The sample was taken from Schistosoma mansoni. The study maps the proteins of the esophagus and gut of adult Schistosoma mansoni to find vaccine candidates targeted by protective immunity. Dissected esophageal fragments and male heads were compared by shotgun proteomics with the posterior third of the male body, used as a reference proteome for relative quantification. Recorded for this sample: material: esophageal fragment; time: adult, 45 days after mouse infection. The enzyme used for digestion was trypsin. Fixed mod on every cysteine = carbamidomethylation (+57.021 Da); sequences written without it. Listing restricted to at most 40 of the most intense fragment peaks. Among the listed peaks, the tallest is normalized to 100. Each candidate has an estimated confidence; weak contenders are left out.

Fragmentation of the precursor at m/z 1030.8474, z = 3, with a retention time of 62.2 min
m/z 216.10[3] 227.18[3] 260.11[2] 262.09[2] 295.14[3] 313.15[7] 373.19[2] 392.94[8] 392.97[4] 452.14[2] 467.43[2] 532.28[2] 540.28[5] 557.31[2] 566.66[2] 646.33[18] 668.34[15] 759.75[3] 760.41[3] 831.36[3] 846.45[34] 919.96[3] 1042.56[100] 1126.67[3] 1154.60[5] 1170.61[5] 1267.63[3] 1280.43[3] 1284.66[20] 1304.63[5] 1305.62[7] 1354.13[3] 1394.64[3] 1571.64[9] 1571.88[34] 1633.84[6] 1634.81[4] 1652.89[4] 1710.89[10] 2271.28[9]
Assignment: GTTCVLFCNTNLPSQLNQPVSLNQTQR
Confidence: 60%
Also possible: something else (prob. 40%)
Peak identities:
m/z 216.10[3] [internal NT] 227.18[3] [unassigned] 260.11[2] [internal CV] 262.09[2] [internal TC] 295.14[3] [internal PSQ-H2O] 313.15[7] [internal PSQ] 373.19[2] [internal CVL] 392.94[8] [unassigned] 392.97[4] [unassigned] 452.14[2] [unassigned] 467.43[2] [unassigned] 532.28[2] [y4] 540.28[5] [internal PSQLN] 557.31[2] [unassigned] 566.66[2] [unassigned] 646.33[18] [y5] 668.34[15] [internal PSQLNQ] 759.75[3] [unassigned] 760.41[3] [unassigned] 831.36[3] [unassigned] 846.45[34] [y7] 919.96[3] [unassigned] 1042.56[100] [y9] 1126.67[3] [unassigned] 1154.60[5] [unassigned] 1170.61[5] [y10] 1267.63[3] [y11-NH3] 1280.43[3] [unassigned] 1284.66[20] [y11] 1304.63[5] [unassigned] 1305.62[7] [unassigned] 1354.13[3] [unassigned] 1394.64[3] [unassigned] 1571.64[9] [unassigned] 1571.88[34] [unassigned] 1633.84[6] [unassigned] 1634.81[4] [unassigned] 1652.89[4] [unassigned] 1710.89[10] [unassigned] 2271.28[9] [unassigned]